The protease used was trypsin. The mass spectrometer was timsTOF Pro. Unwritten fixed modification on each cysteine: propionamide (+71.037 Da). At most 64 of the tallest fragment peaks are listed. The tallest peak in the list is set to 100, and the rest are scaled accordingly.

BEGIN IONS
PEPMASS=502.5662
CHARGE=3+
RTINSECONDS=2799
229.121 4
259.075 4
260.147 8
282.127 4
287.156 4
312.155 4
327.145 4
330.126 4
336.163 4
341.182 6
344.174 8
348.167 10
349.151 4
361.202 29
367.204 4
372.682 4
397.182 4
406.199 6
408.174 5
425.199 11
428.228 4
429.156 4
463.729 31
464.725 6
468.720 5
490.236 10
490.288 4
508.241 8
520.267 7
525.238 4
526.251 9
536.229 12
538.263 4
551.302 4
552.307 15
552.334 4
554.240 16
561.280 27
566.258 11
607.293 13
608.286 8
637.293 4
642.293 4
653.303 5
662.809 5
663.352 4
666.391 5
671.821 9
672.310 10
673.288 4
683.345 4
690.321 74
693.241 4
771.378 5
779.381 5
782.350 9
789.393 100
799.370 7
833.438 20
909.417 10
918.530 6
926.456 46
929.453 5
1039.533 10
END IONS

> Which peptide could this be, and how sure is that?
YECLHVEAEWR
Confidence in the match: firm, 99%

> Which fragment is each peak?
y(2)-NH3 at 344.174 | y(2) at 361.202 | internal CLH at 425.199 | y(7)^2 at 463.729 | y(3) at 490.236 | y(8)^2 at 520.267 | internal ECLH at 554.240 | y(4) at 561.280 | y(9)^2 at 607.293 | y(10)-H2O^2 at 662.809 | y(10)^2 at 671.821 | y(5)-H2O at 672.310 | y(5)-NH3 at 673.288 | y(5) at 690.321 | y(6)-H2O at 771.378 | y(6) at 789.393 | y(7)-NH3 at 909.417 | y(7) at 926.456 | y(8) at 1039.533

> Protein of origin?
Protein-tyrosine kinase 2-beta (PTK2B, Q14289), residues 118 to 128.

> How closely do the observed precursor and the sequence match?
A theoretical m/z of 502.5662 puts the error at -0.1 ppm.

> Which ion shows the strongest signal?
For m/z 789.393, the assignment is y(6): the last 6 residues (VEAEWR), charge 1+.

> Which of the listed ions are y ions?
y2, y3, y4, y5, y6, y7, y8, y9 and y10.